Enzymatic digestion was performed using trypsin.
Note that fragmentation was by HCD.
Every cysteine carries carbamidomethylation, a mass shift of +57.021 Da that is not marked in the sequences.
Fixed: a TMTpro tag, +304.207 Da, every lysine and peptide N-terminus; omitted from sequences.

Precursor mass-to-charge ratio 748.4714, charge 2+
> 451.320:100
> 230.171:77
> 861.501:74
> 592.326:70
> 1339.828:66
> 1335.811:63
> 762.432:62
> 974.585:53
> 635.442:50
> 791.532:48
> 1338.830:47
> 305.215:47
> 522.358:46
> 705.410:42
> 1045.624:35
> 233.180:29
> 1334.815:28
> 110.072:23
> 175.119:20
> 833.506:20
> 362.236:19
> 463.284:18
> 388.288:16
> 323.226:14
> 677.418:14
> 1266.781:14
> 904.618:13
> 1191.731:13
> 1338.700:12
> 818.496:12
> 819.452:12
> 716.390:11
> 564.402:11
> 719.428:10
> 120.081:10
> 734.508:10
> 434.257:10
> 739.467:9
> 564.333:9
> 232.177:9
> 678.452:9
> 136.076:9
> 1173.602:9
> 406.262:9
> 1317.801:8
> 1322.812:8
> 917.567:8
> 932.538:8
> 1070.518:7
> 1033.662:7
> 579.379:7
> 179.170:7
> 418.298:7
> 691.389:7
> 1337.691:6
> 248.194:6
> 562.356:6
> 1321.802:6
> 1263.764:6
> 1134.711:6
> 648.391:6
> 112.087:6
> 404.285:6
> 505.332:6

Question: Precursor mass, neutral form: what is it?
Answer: 1494.928 Da, calculated as (m/z − 1.00728) × 2.

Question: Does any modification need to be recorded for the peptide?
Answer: No, nothing to report.

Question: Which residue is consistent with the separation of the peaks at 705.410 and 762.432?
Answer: A gap of 57.022 fits glycine (G), residue mass 57.021.

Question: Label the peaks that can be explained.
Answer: 451.320: y1 | 522.358: y2 | 635.442: y3 | 734.508: y4 | 791.532: y5 | 904.618: y6 | 1033.662: y7 | 1134.711: y8 | 362.236: b1 | 463.284: b2 | 592.326: b3 | 705.410: b4 | 762.432: b5 | 861.501: b6 | 974.585: b7 | 1045.624: b8 | 505.332: y2-NH3 | 564.333: a3 | 677.418: a4 | 833.506: a6 | 739.467: prec-H2O++ | 305.215: whole tag

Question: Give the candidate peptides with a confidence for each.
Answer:
  GTEIGVLAK 99%

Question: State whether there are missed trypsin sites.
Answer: No.

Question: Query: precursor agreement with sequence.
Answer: m/z calculated: 748.4706. Resulting error: +1.1 ppm.

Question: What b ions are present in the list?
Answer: b1, b2, b3, b4, b5, b6, b7 and b8.

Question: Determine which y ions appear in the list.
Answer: y1, y2, y3, y4, y5, y6, y7 and y8.